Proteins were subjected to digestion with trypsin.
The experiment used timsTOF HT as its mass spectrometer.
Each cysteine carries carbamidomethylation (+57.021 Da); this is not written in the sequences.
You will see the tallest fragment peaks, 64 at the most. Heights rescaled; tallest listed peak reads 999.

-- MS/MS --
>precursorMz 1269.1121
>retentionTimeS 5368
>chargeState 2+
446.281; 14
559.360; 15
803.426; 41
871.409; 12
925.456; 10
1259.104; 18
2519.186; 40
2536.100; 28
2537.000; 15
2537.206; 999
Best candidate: GILCGGPTDAVDMNVYAN(deam)EIWLK - tentative, 55%
Measured neutral mass: 2536.210 Da
Peaks accounted for: y3 at 446.281, y4 at 559.360, y6 at 803.426, b9 at 871.409, parent at 2537.206